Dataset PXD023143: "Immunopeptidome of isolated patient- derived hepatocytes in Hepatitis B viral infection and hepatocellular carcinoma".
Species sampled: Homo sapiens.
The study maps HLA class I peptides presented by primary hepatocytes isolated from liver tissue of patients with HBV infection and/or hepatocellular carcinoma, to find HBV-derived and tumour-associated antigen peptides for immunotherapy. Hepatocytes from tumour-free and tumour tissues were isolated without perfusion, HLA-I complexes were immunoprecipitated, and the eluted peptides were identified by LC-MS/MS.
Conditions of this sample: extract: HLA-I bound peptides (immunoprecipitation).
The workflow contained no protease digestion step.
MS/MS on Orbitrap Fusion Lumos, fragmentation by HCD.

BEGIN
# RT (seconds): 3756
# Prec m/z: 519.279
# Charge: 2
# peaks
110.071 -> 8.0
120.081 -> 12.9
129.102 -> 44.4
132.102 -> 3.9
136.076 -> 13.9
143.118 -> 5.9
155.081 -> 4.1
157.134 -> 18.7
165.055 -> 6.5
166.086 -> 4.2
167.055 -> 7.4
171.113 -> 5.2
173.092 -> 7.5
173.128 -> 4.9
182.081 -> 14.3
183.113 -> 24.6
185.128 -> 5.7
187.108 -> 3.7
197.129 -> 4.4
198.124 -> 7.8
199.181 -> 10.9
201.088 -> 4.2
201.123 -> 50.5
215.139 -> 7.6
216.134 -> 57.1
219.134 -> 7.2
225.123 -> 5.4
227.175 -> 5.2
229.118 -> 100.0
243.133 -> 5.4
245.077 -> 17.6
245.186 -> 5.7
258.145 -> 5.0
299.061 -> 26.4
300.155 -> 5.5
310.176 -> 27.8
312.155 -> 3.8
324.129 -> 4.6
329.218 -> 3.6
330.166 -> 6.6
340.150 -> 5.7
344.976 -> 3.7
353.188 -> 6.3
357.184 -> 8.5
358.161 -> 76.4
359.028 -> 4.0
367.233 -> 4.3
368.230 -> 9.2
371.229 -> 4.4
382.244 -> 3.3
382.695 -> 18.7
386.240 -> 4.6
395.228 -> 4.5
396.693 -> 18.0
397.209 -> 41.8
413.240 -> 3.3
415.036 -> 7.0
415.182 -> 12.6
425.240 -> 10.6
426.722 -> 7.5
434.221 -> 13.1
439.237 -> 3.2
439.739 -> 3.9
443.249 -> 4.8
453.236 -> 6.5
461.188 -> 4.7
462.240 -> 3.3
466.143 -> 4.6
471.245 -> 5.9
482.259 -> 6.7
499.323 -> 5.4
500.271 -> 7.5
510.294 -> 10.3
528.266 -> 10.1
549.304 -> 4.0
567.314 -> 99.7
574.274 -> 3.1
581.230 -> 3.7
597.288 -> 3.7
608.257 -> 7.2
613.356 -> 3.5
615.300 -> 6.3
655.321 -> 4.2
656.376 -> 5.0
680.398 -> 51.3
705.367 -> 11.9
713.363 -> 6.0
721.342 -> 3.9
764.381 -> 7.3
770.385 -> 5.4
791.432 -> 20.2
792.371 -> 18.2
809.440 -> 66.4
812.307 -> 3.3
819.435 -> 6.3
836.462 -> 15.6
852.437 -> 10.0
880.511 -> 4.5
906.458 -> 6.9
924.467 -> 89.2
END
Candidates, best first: {"LDELGLSKY": 0.99}
Formula: C47H76N10O16
Explained intensity: 63%
Backbone bonds with an ion: 8 of 8
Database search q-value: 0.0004
Protein match: Carbamoyl-phosphate synthase [ammonia], mitochondrial (CPS1, P31327)
Observed mass: 1036.543 Da
Stretches of unproven order: none
Annotated peaks:
m/z 182.081: y1
m/z 310.176: y2
m/z 397.209: y3
m/z 510.294: y4
m/z 567.314: y5
m/z 680.398: y6
m/z 809.440: y7
m/z 924.467: y8
m/z 229.118: b2
m/z 358.161: b3
m/z 471.245: b4
m/z 528.266: b5
m/z 549.304: y5-H2O
m/z 791.432: y7-H2O
m/z 906.458: y8-H2O
m/z 340.150: b3-H2O
m/z 453.236: b4-H2O
m/z 201.123: a2
m/z 330.166: a3
m/z 443.249: a4
m/z 500.271: a5
m/z 143.118: internal-LG-CO
m/z 171.113: internal-LG
m/z 198.124: internal-SK-H2O
m/z 215.139: internal-EL-CO
m/z 216.134: internal-SK
m/z 225.123: internal-EL-H2O
m/z 243.133: internal-EL
m/z 245.077: internal-DE
m/z 258.145: internal-GLS
m/z 300.155: internal-ELG
m/z 329.218: internal-LSK
m/z 371.229: internal-LGLS
m/z 386.240: internal-GLSK
m/z 413.240: internal-ELGL
m/z 415.182: internal-DELG
m/z 136.076: imm(Y)